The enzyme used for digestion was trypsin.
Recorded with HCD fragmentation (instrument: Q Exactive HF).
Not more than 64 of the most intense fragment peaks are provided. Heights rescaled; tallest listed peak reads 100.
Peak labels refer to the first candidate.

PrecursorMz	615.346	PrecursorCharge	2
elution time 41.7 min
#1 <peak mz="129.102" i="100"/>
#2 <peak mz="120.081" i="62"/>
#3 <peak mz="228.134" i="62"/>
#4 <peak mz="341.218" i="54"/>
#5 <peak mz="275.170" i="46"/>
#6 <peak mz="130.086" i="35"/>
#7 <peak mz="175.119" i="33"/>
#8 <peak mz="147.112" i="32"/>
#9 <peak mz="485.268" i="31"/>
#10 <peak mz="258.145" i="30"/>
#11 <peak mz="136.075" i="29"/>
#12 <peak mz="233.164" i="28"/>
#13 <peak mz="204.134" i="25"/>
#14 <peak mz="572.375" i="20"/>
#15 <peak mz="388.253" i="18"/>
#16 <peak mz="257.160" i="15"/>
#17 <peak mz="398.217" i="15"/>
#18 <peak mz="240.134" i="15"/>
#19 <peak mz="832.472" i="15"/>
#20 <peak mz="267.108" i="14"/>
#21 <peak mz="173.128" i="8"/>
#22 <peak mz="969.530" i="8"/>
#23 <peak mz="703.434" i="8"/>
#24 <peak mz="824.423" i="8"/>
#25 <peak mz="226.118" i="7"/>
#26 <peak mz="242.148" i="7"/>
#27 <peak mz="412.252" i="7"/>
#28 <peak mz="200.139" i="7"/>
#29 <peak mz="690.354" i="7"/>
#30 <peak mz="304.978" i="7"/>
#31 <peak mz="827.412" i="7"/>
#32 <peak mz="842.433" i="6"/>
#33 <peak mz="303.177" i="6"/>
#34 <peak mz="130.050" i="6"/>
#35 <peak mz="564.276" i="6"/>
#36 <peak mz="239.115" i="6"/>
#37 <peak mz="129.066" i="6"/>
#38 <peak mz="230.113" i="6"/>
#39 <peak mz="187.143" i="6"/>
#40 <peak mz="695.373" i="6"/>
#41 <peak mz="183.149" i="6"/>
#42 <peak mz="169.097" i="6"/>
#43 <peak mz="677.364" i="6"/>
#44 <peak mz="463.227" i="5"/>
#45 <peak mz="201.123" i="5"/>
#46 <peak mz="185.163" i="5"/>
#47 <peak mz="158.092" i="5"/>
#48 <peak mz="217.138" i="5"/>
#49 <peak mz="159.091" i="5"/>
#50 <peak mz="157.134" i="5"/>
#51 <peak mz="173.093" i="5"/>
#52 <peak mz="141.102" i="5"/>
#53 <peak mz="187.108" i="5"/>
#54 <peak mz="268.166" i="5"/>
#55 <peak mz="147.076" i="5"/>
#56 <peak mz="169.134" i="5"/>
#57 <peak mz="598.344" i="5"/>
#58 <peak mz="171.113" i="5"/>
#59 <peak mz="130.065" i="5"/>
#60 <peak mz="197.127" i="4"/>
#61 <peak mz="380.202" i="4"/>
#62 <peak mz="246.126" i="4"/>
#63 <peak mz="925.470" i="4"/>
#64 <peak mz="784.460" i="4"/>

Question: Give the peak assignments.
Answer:
y1	147.11
y2	275.17
y3	388.25
y6	703.43
y7	832.47
y8	969.53
y8++	485.27
b3	398.22
b7	842.43
y1-H2O	129.10
y1-NH3	130.09
y2-H2O	257.16
y2-NH3	258.15
b3-H2O	380.20
b7-H2O	824.42
a2	233.16
imm. F	120.08

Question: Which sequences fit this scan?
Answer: FIHETLTLQK
P(correct): 0.99

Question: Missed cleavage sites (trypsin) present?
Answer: Zero missed sites.

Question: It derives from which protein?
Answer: X-linked lymphocyte-regulated protein 3A (Xlr3a, Q60595), residues 152 to 161.